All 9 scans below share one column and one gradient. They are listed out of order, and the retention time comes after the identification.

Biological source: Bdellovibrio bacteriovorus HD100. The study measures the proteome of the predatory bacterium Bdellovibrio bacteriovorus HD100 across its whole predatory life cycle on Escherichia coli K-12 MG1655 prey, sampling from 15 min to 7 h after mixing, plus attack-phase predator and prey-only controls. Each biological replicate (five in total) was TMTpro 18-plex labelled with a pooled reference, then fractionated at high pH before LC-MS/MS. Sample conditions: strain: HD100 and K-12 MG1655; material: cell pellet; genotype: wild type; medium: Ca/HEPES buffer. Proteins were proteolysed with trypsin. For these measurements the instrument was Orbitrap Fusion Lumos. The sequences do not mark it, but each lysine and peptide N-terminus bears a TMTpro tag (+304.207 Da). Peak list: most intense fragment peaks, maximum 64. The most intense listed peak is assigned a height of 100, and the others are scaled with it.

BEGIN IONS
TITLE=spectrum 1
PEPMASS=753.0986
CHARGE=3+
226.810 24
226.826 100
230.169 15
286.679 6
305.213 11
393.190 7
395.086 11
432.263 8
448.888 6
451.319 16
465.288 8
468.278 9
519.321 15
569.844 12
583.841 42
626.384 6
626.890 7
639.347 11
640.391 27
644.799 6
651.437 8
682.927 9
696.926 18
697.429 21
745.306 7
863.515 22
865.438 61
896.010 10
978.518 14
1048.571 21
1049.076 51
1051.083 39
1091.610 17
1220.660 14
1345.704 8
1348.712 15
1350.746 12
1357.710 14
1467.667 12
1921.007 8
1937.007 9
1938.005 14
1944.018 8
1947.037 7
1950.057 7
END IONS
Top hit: YKHEIIPEVTYTR
Confidence: 99%
Alternative assignments: -
Identified fragments:
* 639.347 = y5
* 865.438 = y7
* 978.518 = y8
* 1091.610 = y9
* 1220.660 = y10
* 1357.710 = y11
* 468.278 = b1
* 519.321 = b3^2
* 583.841 = b4^2
* 640.391 = b5^2
* 696.926 = b6^2
* 305.213 = cleaved tag
* 697.429 = b6^2+i
Elution time: 57.7 minutes

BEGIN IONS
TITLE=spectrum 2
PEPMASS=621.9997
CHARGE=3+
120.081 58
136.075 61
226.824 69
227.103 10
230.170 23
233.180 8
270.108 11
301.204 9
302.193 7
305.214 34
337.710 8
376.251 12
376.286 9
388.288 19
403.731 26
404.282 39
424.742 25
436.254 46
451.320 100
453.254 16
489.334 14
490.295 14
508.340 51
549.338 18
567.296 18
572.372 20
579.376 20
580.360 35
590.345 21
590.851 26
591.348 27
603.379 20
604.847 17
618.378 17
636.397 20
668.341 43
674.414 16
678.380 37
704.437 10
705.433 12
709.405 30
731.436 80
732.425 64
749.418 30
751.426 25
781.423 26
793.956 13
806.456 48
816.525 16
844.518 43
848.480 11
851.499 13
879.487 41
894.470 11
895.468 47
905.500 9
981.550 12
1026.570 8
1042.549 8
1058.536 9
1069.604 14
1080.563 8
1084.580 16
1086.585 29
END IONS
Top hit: MMTLNYPEEK
Confidence: 99%
Alternative assignments: -
Identified fragments:
* 451.320 = y1
* 580.360 = y2
* 709.405 = y3
* 806.456 = y4
* 403.731 = y4^2
* 436.254 = b1
* 567.296 = b2
* 668.341 = b3
* 781.423 = b4
* 895.468 = b5
* 1058.536 = b6
* 136.075 = Y immonium
* 305.214 = cleaved tag
Elution time: 69.8 minutes

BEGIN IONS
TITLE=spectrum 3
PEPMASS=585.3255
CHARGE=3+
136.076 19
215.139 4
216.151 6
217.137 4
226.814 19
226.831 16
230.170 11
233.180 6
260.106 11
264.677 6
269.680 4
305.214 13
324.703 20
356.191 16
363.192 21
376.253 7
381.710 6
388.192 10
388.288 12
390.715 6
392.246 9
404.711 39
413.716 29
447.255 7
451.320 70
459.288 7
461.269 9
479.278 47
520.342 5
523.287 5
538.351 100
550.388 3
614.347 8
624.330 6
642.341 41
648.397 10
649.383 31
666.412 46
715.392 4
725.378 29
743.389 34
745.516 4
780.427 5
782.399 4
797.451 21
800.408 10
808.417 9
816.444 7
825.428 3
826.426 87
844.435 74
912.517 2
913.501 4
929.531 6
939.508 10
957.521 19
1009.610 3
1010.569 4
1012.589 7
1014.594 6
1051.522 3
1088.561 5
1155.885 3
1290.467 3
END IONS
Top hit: SSYTTLMQSK
Confidence: 99%
Alternative assignments: -
Identified fragments:
* 451.320 = y1
* 538.351 = y2
* 269.680 = y2^2
* 666.412 = y3
* 797.451 = y4
* 392.246 = b1
* 479.278 = b2
* 642.341 = b3
* 743.389 = b4
* 844.435 = b5
* 957.521 = b6
* 1088.561 = b7
* 520.342 = y2-H2O
* 648.397 = y3-H2O
* 649.383 = y3-NH3
* 324.703 = y3-H2O^2
* 780.427 = y4-NH3
* 390.715 = y4-NH3^2
* 447.255 = y5-NH3^2
* 461.269 = b2-H2O
* 624.330 = b3-H2O
* 725.378 = b4-H2O
* 826.426 = b5-H2O
* 939.508 = b6-H2O
* 614.347 = a3
* 715.392 = a4
* 816.444 = a5
* 929.531 = a6
* 215.139 = int. TL
* 260.106 = int. MQ
* 136.076 = Y immonium
* 305.214 = cleaved tag
Elution time: 60.4 minutes

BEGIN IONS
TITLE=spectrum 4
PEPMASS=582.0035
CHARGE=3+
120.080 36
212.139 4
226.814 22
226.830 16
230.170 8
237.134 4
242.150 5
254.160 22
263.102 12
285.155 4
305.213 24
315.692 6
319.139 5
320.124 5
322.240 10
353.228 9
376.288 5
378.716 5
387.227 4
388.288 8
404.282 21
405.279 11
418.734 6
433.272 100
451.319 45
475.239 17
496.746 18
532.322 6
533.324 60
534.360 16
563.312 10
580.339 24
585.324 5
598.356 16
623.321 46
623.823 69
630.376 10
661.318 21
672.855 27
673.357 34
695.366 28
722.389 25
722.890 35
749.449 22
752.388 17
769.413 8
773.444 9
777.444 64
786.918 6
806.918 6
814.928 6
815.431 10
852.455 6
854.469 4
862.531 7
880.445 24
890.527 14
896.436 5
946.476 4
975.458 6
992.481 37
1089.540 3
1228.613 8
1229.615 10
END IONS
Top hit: VEPFLQQM[Oxidation]K
Confidence: 99%
Alternative assignments: -
Identified fragments:
* 451.319 = y1
* 598.356 = y2
* 854.469 = y4
* 404.282 = b1
* 533.324 = b2
* 630.376 = b3
* 777.444 = b4
* 890.527 = b5
* 376.288 = a1
* 749.449 = a4
* 862.531 = a5
* 120.080 = F immonium
* 305.213 = cleaved tag
Probable co-eluting peptide: QFDGQVVPRPPHWGGWR (4+, m/z 581.56): y4 475.239, b2 580.339, y5 661.318, b3 695.366, b4 752.388, b5 880.445, y8 992.481
Elution time: 66.7 minutes

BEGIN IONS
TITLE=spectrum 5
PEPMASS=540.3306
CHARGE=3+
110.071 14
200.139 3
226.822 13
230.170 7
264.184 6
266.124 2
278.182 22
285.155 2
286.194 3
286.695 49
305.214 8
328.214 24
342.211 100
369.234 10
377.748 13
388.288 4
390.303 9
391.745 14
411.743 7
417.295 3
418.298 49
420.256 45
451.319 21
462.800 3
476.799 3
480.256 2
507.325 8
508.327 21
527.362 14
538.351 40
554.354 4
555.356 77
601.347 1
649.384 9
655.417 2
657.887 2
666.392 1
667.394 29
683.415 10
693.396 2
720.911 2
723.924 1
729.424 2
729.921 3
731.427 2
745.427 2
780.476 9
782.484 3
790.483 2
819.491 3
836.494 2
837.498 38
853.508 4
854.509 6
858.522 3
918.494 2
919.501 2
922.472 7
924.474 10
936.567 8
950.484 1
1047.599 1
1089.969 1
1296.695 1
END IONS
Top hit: LHQVGLESK
Confidence: 99%
Alternative assignments: -
Identified fragments:
* 451.319 = y1
* 538.351 = y2
* 667.394 = y3
* 780.476 = y4
* 837.498 = y5
* 936.567 = y6
* 601.347 = y8^2
* 418.298 = b1
* 555.356 = b2
* 278.182 = b2^2
* 683.415 = b3
* 342.211 = b3^2
* 782.484 = b4
* 391.745 = b4^2
* 420.256 = b5^2
* 476.799 = b6^2
* 649.384 = y3-H2O
* 819.491 = y5-H2O
* 1047.599 = y7-NH3
* 666.392 = b3-NH3
* 411.743 = b5-NH3^2
* 390.303 = a1
* 527.362 = a2
* 655.417 = a3
* 266.124 = int. HQ
* 285.155 = int. QVG
* 110.071 = H immonium
* 305.214 = cleaved tag
Elution time: 50.7 minutes

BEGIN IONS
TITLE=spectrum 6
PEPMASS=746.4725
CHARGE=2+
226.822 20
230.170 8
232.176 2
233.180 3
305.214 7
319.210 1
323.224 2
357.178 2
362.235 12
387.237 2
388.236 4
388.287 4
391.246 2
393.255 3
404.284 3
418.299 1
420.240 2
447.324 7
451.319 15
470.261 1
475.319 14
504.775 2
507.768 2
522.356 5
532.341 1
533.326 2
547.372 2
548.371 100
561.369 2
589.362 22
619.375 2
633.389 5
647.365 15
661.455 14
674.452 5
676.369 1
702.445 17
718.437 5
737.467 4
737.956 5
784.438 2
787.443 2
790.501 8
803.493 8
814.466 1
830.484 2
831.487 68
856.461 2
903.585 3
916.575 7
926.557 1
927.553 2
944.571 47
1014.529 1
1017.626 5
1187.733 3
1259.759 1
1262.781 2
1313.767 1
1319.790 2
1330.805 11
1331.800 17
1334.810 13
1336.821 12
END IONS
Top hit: GINLEIPK
Confidence: 99%
Alternative assignments: -
Identified fragments:
* 451.319 = y1
* 548.371 = y2
* 661.455 = y3
* 790.501 = y4
* 903.585 = y5
* 1017.626 = y6
* 362.235 = b1
* 475.319 = b2
* 589.362 = b3
* 702.445 = b4
* 831.487 = b5
* 944.571 = b6
* 387.237 = y4-NH3^2
* 814.466 = b5-NH3
* 926.557 = b6-H2O
* 927.553 = b6-NH3
* 447.324 = a2
* 561.369 = a3
* 674.452 = a4
* 803.493 = a5
* 916.575 = a6
* 737.467 = precursor-H2O^2
* 737.956 = precursor-NH3^2
* 357.178 = int. NLE
* 470.261 = int. INLE
* 305.214 = cleaved tag
Elution time: 73.6 minutes

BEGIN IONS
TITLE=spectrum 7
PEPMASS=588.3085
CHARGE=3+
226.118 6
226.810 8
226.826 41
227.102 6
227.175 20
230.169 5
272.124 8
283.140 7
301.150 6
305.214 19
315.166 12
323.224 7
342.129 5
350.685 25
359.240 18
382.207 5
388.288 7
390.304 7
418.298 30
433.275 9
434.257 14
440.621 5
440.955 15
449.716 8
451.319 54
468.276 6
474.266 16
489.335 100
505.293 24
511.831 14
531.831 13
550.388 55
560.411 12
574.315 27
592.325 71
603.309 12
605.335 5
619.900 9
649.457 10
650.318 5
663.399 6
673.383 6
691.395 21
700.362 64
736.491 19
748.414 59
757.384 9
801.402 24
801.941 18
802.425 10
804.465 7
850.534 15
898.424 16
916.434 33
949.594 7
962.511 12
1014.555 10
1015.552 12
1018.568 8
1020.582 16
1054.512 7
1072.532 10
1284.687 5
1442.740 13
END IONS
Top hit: EASVGVDTPEDLAR
Confidence: 99%
Alternative assignments: -
Identified fragments:
* 359.240 = y3
* 474.266 = y4
* 603.309 = y5
* 700.362 = y6
* 350.685 = y6^2
* 801.402 = y7
* 916.434 = y8
* 1072.532 = y10
* 434.257 = b1
* 505.293 = b2
* 592.325 = b3
* 691.395 = b4
* 748.414 = b5
* 962.511 = b7
* 898.424 = y8-H2O
* 449.716 = y8-H2O^2
* 1054.512 = y10-H2O
* 574.315 = b3-H2O
* 673.383 = b4-H2O
* 663.399 = a4
* 227.102 = int. PE
* 272.124 = int. GVD
* 315.166 = int. ASVG
* 342.129 = int. PED
* 305.214 = cleaved tag
Elution time: 55.9 minutes

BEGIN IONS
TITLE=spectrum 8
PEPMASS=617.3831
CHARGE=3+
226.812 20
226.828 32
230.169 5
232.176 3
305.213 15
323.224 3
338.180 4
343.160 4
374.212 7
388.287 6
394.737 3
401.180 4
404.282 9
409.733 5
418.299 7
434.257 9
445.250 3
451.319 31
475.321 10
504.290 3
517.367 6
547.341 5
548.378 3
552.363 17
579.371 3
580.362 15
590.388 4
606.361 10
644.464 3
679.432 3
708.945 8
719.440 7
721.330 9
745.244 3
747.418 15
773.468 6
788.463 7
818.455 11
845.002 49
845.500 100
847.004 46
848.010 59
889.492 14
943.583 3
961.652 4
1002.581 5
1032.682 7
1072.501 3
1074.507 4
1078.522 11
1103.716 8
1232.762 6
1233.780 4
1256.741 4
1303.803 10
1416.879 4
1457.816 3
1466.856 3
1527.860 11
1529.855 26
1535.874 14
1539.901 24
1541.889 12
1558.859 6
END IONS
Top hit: ELAEAAIQLKR
Confidence: 99%
Alternative assignments: -
Identified fragments:
* 961.652 = y5
* 1032.682 = y6
* 1103.716 = y7
* 552.363 = y7^2
* 1232.762 = y8
* 1303.803 = y9
* 1416.879 = y10
* 708.945 = y10^2
* 434.257 = b1
* 547.341 = b2
* 747.418 = b4
* 818.455 = b5
* 889.492 = b6
* 1002.581 = b7
* 590.388 = a3
* 305.213 = cleaved tag
Elution time: 68.0 minutes

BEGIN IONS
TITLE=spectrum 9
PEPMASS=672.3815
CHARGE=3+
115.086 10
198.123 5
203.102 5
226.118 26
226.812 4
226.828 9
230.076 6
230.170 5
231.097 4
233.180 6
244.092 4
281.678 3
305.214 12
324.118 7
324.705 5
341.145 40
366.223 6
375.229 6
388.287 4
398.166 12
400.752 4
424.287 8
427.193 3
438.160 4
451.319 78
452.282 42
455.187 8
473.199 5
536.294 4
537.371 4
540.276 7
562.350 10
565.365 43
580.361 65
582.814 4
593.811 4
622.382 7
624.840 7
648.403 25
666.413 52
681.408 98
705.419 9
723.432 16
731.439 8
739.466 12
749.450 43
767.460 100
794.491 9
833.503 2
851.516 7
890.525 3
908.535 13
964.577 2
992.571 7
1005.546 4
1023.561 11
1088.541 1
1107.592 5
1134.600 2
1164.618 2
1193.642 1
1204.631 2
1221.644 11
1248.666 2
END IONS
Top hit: FLTTPQDGGLTEK
Confidence: 99%
Alternative assignments: -
Identified fragments:
* 451.319 = y1
* 580.361 = y2
* 681.408 = y3
* 794.491 = y4
* 851.516 = y5
* 908.535 = y6
* 1023.561 = y7
* 1248.666 = y9
* 624.840 = y9^2
* 452.282 = b1
* 565.365 = b2
* 666.413 = b3
* 767.460 = b4
* 992.571 = b6
* 1107.592 = b7
* 1164.618 = b8
* 1221.644 = b9
* 562.350 = y2-H2O
* 281.678 = y2-H2O^2
* 833.503 = y5-H2O
* 890.525 = y6-H2O
* 1005.546 = y7-H2O
* 1134.600 = y8-NH3
* 648.403 = b3-H2O
* 749.450 = b4-H2O
* 424.287 = a1
* 537.371 = a2
* 739.466 = a4
* 964.577 = a6
* 1193.642 = a9
* 198.123 = int. PQ-CO
* 203.102 = int. TT
* 226.118 = int. PQ
* 230.076 = int. DGG
* 231.097 = int. TE
* 244.092 = int. QD
* 341.145 = int. PQD
* 398.166 = int. PQDG
* 455.187 = int. PQDGG
* 305.214 = cleaved tag
Elution time: 70.9 minutes